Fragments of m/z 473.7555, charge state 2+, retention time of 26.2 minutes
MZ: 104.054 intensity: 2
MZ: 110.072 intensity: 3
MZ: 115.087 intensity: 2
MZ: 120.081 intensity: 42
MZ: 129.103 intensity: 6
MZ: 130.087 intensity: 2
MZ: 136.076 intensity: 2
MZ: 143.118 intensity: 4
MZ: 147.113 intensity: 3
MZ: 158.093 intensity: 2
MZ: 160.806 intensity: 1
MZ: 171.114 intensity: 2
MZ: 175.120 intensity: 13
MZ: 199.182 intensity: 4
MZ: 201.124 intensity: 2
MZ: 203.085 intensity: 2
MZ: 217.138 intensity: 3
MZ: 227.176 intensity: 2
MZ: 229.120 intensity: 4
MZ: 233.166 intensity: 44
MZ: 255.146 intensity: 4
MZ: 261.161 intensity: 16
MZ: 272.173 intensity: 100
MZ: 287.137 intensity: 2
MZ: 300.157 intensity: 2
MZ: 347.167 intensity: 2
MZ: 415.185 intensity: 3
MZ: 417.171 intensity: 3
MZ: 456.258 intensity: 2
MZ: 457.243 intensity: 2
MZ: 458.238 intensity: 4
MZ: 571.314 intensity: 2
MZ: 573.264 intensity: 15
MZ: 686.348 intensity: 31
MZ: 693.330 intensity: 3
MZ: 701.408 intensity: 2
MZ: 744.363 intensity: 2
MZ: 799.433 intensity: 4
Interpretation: FLIDADPR, probability 0.99
Elemental formula: C43H67N11O13; Error: +4.7 ppm; Precursor neutral mass: 945.496 Da; Order not fixed by the main ion series: A5-D6
Assigned peaks:
272.173,y2
233.166,a2
120.081,immonium F
686.348,y6
261.161,b2
573.264,y5
175.120,y1
458.238,y4
799.433,y7
229.120,internal ID
199.182,internal LI-28
255.146,y2-17
415.185,internal IDAD
287.137,y5(2+)
300.157,internal IDA
158.093,y1-17
227.176,internal LI
201.124,internal ID-28

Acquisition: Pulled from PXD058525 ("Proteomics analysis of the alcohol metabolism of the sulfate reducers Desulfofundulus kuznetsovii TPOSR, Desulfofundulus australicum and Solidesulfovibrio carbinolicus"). Sample details: material: cells; genotype: wild type; treatment: electron donor: methanol; dose: 20 mM; medium: sulfate basal medium with cobalt and vitamin B12; time: mid-exponential phase. Proteolysis was carried out with trypsin. Data were collected with HCD fragmentation on Orbitrap Exploris 480.